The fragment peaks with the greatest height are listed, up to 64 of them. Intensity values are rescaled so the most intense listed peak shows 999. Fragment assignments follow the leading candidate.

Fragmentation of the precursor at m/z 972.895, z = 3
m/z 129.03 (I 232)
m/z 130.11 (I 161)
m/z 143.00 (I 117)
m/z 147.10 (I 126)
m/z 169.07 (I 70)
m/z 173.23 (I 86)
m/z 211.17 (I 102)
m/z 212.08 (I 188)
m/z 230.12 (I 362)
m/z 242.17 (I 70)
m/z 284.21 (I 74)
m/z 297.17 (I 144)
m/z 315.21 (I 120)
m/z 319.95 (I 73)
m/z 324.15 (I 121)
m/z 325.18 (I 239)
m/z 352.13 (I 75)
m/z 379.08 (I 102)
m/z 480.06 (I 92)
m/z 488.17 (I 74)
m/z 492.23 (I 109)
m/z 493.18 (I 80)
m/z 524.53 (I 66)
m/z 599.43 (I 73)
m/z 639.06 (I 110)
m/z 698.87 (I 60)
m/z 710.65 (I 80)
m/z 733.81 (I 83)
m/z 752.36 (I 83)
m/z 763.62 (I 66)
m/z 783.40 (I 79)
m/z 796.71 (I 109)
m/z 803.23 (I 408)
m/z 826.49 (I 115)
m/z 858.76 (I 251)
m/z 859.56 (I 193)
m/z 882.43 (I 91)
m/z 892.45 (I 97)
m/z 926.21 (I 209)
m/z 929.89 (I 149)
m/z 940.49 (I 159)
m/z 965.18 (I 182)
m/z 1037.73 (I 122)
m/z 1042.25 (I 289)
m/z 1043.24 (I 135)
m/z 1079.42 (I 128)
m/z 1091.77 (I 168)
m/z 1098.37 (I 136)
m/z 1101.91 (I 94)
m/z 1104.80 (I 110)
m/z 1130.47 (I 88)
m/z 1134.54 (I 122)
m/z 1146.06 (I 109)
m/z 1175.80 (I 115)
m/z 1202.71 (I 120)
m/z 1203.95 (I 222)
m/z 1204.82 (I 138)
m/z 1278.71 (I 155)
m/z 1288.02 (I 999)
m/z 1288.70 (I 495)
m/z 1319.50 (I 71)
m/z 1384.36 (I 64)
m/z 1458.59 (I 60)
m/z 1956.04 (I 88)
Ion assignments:
m/z 129.03: y1-H2O
m/z 143.00: b2
m/z 147.10: y1
m/z 212.08: b3-H2O
m/z 230.12: b3
m/z 284.21: y2
m/z 315.21: a4
m/z 325.18: b4-H2O
m/z 488.17: y4
m/z 599.43: y5-NH3
m/z 803.23: y22(3+)
m/z 826.49: y23(3+)
m/z 929.89: y17(2+)
m/z 1042.25: y19(2+)
m/z 1101.91: b22(2+)
m/z 1203.95: y22(2+)
m/z 1278.71: y24-H2O(2+)
m/z 1288.02: y24(2+)
Top candidate: AASIPAPLIKPVVFAGKDVTEPVKGFHK
ID confidence: 90%
Close rivals: none found
PTMs: none
Chemical formula: C138H222N34O35
Intensity explained: 42%
Backbone bonds with an ion: 11 of 27

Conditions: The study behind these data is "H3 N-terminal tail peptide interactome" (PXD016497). The specimen is from Xenopus laevis. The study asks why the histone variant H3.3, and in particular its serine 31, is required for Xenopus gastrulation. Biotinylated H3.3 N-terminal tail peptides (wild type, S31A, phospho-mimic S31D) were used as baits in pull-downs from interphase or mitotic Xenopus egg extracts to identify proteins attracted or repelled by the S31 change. Recorded for this sample: material: egg extract; extract: biotinylated H3.3 N-terminal tail peptide pull-down, streptavidin beads. Protease used: trypsin. The instrument in this experiment was Orbitrap Fusion; ions were fragmented by HCD. Fragment masses are of low resolution, good to about 0.5 m/z.